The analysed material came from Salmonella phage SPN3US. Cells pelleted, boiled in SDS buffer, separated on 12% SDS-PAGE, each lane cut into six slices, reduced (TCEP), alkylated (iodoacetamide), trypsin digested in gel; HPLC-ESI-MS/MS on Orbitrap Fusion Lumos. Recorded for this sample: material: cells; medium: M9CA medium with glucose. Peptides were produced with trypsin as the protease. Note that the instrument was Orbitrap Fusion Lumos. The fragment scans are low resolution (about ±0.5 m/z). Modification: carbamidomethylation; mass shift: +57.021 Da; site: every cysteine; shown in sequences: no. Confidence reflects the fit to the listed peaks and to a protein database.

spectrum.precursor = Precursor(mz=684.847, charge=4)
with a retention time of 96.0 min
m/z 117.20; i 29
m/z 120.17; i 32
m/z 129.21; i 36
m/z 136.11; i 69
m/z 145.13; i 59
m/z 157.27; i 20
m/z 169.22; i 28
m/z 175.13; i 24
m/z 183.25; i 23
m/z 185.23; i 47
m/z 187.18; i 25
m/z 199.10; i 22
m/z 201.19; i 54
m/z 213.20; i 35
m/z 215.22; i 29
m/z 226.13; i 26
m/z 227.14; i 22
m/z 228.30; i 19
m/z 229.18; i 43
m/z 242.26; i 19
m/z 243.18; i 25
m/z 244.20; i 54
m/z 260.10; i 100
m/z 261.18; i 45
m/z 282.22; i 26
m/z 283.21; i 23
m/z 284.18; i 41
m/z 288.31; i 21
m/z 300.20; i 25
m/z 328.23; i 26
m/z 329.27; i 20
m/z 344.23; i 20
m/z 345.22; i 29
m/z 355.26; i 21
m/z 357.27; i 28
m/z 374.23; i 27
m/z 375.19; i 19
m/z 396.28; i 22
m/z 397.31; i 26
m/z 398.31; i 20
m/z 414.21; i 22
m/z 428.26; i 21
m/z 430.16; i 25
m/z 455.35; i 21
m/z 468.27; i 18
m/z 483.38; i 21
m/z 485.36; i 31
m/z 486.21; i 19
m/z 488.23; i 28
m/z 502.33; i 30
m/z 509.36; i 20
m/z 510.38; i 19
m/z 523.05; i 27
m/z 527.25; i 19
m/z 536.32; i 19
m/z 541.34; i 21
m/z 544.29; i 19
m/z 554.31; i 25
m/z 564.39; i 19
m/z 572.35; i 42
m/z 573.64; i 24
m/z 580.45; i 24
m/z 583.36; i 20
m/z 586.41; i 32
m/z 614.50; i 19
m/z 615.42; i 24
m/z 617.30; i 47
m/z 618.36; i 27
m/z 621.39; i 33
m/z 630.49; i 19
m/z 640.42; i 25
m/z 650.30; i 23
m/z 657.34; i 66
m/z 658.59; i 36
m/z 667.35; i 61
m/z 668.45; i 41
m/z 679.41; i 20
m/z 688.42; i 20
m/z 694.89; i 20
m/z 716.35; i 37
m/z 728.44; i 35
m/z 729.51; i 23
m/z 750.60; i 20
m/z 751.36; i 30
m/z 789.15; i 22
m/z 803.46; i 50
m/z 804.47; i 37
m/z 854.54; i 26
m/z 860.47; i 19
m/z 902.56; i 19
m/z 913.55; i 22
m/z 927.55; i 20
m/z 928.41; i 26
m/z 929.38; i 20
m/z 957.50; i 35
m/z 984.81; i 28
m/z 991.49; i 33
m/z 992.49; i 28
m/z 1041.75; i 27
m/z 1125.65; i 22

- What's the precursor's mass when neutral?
  Applying (m/z − 1.00728) × 4 yields 2735.359 Da.

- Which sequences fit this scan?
  SGDIDPAIIFHLHDTLGMSVDQINK
Posterior probability: 0.99

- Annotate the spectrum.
  y_2 = 261.18; y_3 = 374.23; y_4 = 502.33; y_5 = 617.30; y_6 = 716.35; y_7 = 803.46; y_9 = 991.49; y_15^2+ = 854.54; y_17^2+ = 984.81; b_2 = 145.13; b_3 = 260.10; b_5 = 488.23; b_12^2+ = 640.42; y_1-18 = 129.21; y_2-18 = 243.18; y_3-17 = 357.27; b_8-18 = 751.36; a_4 = 345.22; imm. F = 120.17

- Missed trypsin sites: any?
  Count: 0.